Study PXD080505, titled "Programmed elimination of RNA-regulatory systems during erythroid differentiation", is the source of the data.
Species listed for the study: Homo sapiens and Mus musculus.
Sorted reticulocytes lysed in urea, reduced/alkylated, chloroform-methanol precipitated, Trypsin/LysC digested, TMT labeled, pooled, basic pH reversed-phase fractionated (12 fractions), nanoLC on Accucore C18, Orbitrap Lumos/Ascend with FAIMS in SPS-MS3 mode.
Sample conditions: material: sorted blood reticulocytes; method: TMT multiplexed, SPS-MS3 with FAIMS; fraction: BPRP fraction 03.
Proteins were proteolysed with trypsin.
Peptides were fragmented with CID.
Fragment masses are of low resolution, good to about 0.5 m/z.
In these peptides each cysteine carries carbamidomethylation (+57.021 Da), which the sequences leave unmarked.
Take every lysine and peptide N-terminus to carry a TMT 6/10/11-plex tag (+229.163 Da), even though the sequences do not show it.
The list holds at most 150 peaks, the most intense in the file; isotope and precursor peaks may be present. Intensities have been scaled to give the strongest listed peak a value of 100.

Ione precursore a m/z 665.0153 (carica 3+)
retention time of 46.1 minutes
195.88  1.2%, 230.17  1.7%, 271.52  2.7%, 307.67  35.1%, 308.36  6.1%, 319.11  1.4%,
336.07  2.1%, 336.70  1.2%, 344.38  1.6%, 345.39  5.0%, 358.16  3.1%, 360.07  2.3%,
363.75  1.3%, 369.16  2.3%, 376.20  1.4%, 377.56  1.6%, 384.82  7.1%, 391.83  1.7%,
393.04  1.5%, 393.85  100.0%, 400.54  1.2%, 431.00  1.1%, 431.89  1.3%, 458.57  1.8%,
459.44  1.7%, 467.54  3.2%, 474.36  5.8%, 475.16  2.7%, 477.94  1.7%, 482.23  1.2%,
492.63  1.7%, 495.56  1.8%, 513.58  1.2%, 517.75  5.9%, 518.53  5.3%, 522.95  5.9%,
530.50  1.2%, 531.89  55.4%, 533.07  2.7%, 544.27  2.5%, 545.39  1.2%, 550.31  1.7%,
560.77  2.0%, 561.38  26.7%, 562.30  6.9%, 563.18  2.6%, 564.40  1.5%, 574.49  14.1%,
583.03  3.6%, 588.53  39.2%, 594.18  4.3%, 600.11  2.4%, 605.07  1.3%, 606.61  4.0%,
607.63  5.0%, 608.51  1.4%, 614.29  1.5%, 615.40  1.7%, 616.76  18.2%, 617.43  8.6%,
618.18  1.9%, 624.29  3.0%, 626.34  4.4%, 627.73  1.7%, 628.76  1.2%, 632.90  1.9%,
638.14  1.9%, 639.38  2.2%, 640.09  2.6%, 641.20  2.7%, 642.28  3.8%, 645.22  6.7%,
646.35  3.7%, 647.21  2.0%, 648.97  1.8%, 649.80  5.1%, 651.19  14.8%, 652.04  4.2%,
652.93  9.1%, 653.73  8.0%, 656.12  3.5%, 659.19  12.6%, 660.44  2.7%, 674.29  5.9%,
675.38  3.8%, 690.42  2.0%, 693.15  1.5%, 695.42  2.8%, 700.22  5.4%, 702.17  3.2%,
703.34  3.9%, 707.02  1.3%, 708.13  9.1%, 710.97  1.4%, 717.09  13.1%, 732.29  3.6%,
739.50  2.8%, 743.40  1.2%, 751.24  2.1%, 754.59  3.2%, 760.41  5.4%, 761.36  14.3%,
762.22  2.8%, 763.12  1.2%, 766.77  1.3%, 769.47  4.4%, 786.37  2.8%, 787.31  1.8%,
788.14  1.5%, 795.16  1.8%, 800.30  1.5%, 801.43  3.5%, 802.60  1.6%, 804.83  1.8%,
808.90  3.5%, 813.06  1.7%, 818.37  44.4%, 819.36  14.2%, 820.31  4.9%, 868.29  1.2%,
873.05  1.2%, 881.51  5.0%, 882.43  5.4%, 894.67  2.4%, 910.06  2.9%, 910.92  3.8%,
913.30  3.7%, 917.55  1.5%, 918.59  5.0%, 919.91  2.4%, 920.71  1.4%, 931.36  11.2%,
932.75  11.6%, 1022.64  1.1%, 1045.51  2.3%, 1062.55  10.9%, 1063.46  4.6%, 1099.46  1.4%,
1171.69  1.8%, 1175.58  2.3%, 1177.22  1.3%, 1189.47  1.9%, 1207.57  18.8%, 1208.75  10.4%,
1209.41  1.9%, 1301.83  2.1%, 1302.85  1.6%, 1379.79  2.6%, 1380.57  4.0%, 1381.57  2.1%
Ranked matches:
1. RLDGDFELGSISNQGR (confidence 99%)
Formula: C81[13C]4H138N25[15N]O29; Theoretical neutral mass: 1992.0228 Da; Error: +0.7 ppm; Bonds covered: 10 of 15; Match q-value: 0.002; Protein match: Phosphatidylcholine translocator ABCB4 (Abcb4, P21440); Taxon: Mus musculus; Precursor neutral mass: 1992.024 Da; Stretches of unproven order: R1-D3, G4-D5, F6-E7, N13-Q14
Assigned peaks: b3 2+ = 307.67; b5 2+ = 393.85; y4 = 474.36; b7 2+ = 531.89; y5 = 561.38; y5 isotope = 562.30; b8 2+ = 588.53; b9 2+ = 616.76; b10-H2O 2+ = 651.19; y12-H2O 2+ = 652.93; p-H2O 3+ = 659.19; y6 = 674.29; b11-H2O 2+ = 708.13; b11 2+ = 717.09; b12 2+ = 760.41; y7 = 761.36; y7 isotope = 762.22; b5 = 786.37; b5 isotope = 787.31; y8 = 818.37; y8 isotope = 819.36; b14 2+ = 881.51; b15 2+ = 910.06; y9 = 931.36; b7-NH3 = 1045.51; b7 = 1062.55; b7 isotope = 1063.46; b8 = 1175.58; y11 = 1207.57; y11 isotope = 1208.75